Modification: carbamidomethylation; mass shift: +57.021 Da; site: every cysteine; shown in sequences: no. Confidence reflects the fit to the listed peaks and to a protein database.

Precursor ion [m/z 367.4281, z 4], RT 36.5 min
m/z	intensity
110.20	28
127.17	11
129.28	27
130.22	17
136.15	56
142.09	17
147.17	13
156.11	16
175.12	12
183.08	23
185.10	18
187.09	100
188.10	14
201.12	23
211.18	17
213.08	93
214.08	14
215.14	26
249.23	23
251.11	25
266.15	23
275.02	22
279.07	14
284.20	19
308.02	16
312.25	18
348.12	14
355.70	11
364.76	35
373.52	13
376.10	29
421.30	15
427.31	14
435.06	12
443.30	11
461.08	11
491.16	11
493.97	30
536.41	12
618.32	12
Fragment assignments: y1 at 147.17 | y2 at 284.20 | y3 at 421.30 | y4 at 536.41 | b2 at 215.14 | b3 at 312.25 | b4 at 427.31 | a2 at 187.09 | immonium H at 110.20 | immonium Y at 136.15
Call: DVPDYIEVDHHK
Estimated confidence: very strong
PTMs: none; Chemical formula: C65H95N17O22; Precursor error: -0.3 ppm; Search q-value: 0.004; Protein: Small ribosomal subunit protein uS4 (rpsD, A9W966); Protein positions: 163-174; Taxon: Methylorubrum extorquens; Order not shown by the fragments: D1-V2, Y5-V8

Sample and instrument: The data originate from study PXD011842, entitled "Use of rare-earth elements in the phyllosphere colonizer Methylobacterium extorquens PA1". Organism(s): Methylorubrum extorquens PA1. The enzyme used for digestion was trypsin. These are HCD spectra acquired on Orbitrap Fusion. The fragment scans are low resolution (about ±0.5 m/z).